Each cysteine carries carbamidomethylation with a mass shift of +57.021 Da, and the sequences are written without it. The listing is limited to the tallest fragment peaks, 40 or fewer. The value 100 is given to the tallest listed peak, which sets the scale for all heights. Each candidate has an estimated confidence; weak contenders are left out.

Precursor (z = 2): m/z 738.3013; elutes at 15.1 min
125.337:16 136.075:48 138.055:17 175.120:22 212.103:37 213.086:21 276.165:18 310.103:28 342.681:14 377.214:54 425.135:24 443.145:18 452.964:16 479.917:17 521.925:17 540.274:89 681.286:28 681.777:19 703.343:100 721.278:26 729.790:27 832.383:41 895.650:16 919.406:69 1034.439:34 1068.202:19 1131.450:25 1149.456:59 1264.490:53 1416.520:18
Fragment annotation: 175.120: y1; 276.165: y2; 377.214: y3; 540.274: y4; 703.343: y5; 832.383: y6; 919.406: y7; 1034.439: y8; 1149.456: y9; 1264.490: y10; 681.286: y11^2; 212.103: b2; 1131.450: y9-H2O; 310.103: b3-NH3; 425.135: b4-NH3; 729.790: precursor-NH3^2; 213.086: internal PD; 136.075: Imm-Y
Top hit: NPDDDSEYYTTR
Estimated probability: 0.99
Chemical formula: C61H86N16O27 | Calculated monoisotopic mass: 1474.5848 Da | Precursor mass error: +2.2 ppm | Bonds covered: 11 of 11 | Observed mass: 1474.588 Da | Residues the ladder does not order: none

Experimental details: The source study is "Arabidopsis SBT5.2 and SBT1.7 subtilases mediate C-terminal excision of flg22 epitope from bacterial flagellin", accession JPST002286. Digestion enzyme: trypsin. Precursors were fragmented using HCD; instrument: Q Exactive.